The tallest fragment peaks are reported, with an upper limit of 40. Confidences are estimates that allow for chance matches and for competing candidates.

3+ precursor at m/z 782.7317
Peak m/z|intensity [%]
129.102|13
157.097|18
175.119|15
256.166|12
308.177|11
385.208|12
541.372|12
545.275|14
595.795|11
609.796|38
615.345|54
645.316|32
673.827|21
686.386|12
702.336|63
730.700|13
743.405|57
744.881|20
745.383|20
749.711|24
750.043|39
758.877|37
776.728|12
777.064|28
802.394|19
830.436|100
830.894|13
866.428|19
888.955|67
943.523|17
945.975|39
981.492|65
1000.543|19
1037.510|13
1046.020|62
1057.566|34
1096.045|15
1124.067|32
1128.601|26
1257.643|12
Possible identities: {"VGVEANPRHEEAGGLSGAPLTER": "99%"}
Mass error: +0.4 ppm
Protein match: Dihydroorotate dehydrogenase (quinone) (pyrD, B2UNA2)
Residues: 256-278
Order not fixed by the main ion series: P7-E10, P19-E22
Labelled peaks:
* 129.102 = a2
* 157.097 = b2
* 175.119 = y1
* 256.166 = b3
* 308.177 = y5++
* 385.208 = b4
* 545.275 = b10++
* 609.796 = b11++
* 615.345 = y5
* 645.316 = b12++
* 673.827 = b13++
* 686.386 = y6
* 702.336 = b14++
* 730.700 = y21+++
* 743.405 = y7
* 749.711 = y22+++
* 750.043 = y22+++ 13C
* 758.877 = b15++
* 776.728 = prec-H2O+++
* 777.064 = prec-NH3+++
* 802.394 = b16++
* 830.436 = y8
* 866.428 = b18++
* 888.955 = y17++
* 943.523 = y9
* 945.975 = y18++
* 981.492 = y19++
* 1000.543 = y10
* 1037.510 = y20-NH3++
* 1046.020 = y20++
* 1057.566 = y11
* 1124.067 = y22++
* 1128.601 = y12
* 1257.643 = y13

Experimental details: The sample was prepared from Akkermansia muciniphila ATCC BAA-835. Sample conditions: strain: MucT (ATCC BAA-835); material: cells; medium: basal medium; treatment: vehicle control; time: 12 h. The digest was prepared with trypsin. The instrument in this experiment was Orbitrap Exploris 480; ions were fragmented by HCD.